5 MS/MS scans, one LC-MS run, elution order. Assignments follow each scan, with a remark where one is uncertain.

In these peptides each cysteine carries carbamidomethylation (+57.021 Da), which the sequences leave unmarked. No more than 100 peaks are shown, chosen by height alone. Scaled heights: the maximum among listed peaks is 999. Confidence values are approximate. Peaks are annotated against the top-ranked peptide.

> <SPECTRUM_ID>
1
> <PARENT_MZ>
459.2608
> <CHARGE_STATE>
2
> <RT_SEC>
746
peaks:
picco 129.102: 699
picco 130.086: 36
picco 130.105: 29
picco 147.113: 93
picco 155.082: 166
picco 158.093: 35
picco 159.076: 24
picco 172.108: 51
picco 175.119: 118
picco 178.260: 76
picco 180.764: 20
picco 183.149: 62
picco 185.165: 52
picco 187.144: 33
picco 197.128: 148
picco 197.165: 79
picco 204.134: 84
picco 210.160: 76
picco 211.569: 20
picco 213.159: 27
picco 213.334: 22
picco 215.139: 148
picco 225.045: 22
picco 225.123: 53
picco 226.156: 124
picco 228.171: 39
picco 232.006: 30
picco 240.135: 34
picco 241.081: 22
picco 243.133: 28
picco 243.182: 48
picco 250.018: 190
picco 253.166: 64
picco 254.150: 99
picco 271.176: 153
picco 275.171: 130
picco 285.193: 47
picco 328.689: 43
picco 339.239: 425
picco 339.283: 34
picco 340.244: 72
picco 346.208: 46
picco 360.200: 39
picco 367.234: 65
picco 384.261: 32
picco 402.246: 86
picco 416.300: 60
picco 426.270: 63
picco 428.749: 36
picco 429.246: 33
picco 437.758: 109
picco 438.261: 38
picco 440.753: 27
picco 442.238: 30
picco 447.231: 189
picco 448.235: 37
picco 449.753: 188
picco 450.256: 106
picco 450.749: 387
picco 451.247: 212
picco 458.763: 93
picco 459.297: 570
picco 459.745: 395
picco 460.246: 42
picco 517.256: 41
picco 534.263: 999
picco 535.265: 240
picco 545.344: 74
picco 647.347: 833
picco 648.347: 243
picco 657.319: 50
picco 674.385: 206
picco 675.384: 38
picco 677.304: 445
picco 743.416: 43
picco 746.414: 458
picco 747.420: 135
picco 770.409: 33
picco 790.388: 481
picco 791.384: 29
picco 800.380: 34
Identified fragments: y1-NH3 (158.093), SA internal (159.076), b1 (172.108), y1 (175.119), VI-CO internal (185.165), VI internal (213.159), a2 (243.182), b2-H2O (253.166), b2-NH3 (254.150), b2 (271.176), y3 (360.200), b3-NH3 (367.234), b3 (384.261), y4 (447.231), y4 isotope (448.235), prec-NH3++ (450.749), prec-NH3++ isotope (451.247), y5 (534.263), y5 isotope (535.265), y6 (647.347), y6 isotope (648.347), y7 (746.414), y7 isotope (747.420)
Proposed sequence: [Carbamyl]-KVISSANR
Assignment confidence: probable, 85%
Close rivals: another sequence or form (unlikely, 15%)

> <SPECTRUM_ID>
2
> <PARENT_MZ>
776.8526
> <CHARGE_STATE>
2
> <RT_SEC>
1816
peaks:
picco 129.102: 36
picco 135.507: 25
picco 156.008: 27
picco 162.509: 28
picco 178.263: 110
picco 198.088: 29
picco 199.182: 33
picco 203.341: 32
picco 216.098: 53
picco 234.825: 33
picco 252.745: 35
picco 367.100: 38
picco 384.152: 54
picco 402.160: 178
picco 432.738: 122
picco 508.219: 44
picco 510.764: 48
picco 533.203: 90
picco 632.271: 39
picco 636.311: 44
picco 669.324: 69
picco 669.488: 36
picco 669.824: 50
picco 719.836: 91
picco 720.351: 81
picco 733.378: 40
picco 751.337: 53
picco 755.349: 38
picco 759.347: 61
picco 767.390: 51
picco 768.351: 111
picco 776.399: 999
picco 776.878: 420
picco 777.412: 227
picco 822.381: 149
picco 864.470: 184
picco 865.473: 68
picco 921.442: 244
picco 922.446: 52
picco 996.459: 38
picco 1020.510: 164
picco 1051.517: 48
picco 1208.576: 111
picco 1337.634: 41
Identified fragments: y1-H2O (129.102), b2-H2O (198.088), b2 (216.098), b4-H2O (384.152), b4 (402.160), y4 (508.219), y9++ (510.764), b5 (533.203), b6 (632.271), y5 (636.311), y12++ (669.324), y12++ isotope (669.824), y13++ (719.836), y6 (751.337), prec-NH3++ (768.351), y7 (822.381), y8 (921.442), y8 isotope (922.446), y9 (1020.510), y11 (1208.576), y12 (1337.634)
Proposed sequence: [Carbamyl]-ATEGMVVADKNCSK
Assignment confidence: probable, 85%
Close rivals: another sequence or form (unlikely, 15%)

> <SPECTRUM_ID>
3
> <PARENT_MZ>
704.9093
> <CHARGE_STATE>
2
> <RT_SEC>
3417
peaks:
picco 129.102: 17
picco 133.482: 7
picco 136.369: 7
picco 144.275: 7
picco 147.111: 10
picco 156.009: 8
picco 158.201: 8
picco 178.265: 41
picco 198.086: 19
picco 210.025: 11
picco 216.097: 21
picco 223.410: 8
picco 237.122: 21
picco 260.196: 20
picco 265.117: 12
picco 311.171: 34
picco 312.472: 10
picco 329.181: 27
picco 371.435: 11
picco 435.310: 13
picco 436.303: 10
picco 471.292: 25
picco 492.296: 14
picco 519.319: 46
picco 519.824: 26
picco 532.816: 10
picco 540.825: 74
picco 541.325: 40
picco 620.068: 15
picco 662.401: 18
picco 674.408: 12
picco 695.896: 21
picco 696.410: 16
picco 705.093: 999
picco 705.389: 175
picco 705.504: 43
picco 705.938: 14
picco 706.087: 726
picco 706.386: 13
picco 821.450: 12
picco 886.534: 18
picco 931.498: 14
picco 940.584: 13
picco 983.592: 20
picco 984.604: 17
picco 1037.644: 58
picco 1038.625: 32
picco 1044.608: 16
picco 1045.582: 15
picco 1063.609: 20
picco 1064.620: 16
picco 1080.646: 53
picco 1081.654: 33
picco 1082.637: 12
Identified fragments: y1-H2O (129.102), y1 (147.111), b2-H2O (198.086), b2 (216.097), y2 (260.196), b3-H2O (311.171), b3 (329.181), y9++ (492.296), y10++ (540.825), y10++ isotope (541.325), prec-H2O++ (695.896), y8 (886.534), y9 (983.592), y9 isotope (984.604), y10-NH3 (1063.609), y10-NH3 isotope (1064.620), y10 (1080.646), y10 isotope (1081.654)
Proposed sequence: QSLPPGLAVK[Carbamyl]DLK
Assignment confidence: probable, 85%
Close rivals: another sequence or form (unlikely, 15%)

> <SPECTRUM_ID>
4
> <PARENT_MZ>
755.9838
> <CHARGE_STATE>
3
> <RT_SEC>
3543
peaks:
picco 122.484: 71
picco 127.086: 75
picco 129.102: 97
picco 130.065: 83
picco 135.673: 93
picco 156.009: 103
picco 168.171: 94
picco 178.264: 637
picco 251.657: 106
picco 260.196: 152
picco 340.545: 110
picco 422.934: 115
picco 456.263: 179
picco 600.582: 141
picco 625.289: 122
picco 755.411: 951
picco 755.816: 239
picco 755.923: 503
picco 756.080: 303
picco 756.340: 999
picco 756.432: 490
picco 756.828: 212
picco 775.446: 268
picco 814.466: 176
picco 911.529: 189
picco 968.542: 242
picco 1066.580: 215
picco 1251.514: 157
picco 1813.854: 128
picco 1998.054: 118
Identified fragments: y1-H2O (129.102), y2 (260.196), y8++ (456.263), y7 (814.466), y9 (968.542)
Proposed sequence: CCQWDSCNGEGPPTDQLLK selected as M+1
Assignment confidence: possible, 60%
Close rivals: another sequence or form (possible, 40%)

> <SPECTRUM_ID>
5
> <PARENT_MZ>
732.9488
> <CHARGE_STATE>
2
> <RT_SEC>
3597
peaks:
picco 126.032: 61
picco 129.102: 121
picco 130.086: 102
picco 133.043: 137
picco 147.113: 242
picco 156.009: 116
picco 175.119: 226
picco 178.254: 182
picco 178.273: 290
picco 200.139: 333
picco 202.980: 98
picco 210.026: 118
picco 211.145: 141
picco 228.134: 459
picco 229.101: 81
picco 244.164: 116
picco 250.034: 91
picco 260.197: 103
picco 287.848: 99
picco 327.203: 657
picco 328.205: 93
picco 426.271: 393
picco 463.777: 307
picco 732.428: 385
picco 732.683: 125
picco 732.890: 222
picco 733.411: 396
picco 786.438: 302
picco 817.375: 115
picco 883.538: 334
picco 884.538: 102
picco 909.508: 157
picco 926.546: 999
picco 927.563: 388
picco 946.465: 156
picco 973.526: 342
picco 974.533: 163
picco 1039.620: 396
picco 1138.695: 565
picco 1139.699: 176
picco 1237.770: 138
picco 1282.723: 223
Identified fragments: y1 (175.119), a2 (200.139), IP internal (211.145), b2 (228.134), b3 (327.203), b3 isotope (328.205), b4 (426.271), y8++ (463.777), y8-NH3 (909.508), y8 (926.546), y9 (1039.620), y10 (1138.695), y10 isotope (1139.699), y11 (1237.770)
Proposed sequence: NLVVIPK[Carbamyl]SVTPVR
Assignment confidence: unlikely, 35%
Close rivals: another sequence or form (likely, 65%)

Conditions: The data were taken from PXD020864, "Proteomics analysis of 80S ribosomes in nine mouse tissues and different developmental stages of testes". The specimen is from Mus musculus. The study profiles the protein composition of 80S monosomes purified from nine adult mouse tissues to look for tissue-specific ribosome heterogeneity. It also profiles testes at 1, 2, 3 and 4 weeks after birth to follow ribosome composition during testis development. The sample: material: testis; time: adult; extract: 80S ribosome (monosome) proteins. The peptides come from proteins digested with trypsin. Acquisition: HCD on Orbitrap Fusion Lumos.